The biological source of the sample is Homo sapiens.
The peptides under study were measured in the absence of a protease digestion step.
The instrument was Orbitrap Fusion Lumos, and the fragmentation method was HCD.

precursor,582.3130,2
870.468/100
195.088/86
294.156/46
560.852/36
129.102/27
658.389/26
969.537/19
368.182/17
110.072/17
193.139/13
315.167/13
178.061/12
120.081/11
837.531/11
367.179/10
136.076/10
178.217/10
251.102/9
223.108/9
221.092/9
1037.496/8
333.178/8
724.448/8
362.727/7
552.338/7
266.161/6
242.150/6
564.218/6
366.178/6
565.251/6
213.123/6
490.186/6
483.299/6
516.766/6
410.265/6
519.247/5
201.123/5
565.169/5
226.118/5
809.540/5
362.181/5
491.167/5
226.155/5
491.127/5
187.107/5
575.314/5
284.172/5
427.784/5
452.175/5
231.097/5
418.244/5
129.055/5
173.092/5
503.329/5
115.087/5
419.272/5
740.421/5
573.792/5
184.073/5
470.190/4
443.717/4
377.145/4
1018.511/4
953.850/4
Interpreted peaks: 110.07 imm. H; 195.09 b2+; 266.16 a3+; 294.16 b3+; 516.77 b9++; 658.39 y5+; 870.47 y7+; 969.54 y8+
Call: GHVPDQREII
Posterior probability: 90%
PTMs: none | Formula: C50H82N16O16 | Error: +1.7 ppm | Cleavages seen: 4 of 9 | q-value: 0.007 | Protein: Phosphoenolpyruvate carboxykinase [GTP], mitochondrial (PCK2, Q16822) | Protein positions: 238-247 | Observed mass: 1162.611 Da | Order not fixed by the main ion series: G1-H2, P4-D5, Q6-I9